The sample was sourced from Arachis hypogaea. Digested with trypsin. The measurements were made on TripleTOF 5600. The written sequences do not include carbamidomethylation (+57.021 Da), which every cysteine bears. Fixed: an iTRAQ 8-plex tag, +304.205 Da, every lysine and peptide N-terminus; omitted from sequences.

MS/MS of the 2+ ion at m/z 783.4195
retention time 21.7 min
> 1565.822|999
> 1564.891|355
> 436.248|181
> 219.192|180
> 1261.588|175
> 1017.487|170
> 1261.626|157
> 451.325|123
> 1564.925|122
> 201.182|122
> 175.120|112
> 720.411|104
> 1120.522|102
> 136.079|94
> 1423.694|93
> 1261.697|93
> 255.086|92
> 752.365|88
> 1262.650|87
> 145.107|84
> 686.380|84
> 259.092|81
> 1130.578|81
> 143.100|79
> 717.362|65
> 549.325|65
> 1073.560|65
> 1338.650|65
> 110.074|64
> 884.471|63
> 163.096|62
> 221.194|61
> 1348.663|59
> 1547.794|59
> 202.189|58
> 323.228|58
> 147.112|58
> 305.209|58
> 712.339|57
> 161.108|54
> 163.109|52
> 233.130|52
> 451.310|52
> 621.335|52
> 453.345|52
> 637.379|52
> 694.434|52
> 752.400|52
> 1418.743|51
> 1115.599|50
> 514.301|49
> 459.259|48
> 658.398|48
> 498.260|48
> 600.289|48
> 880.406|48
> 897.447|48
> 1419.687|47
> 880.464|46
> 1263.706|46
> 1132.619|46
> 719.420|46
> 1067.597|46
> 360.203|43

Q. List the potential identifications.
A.
* MIHQMAVFER	99%

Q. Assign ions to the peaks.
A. {"110.074": "immonium H", "175.120": "y1+", "305.209": "whole tag", "436.248": "b1+", "621.335": "y5+", "658.398": "a3+", "752.365": "y6+", "1017.487": "y8+", "1115.599": "b7+", "1130.578": "y9+", "1262.650": "b8+", "1565.822": "prec+"}

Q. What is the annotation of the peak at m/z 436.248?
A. The ion observed at m/z 436.248 is b1+. It represents the first residue (M), charge 1+.

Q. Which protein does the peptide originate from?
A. N-acetyltransferase domain-containing protein (Ahy_A10g050191, A0A445B8S4), residues 48 to 57; the same sequence is also encoded elsewhere (other genes: 1).

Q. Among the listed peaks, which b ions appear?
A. b1, b7 and b8.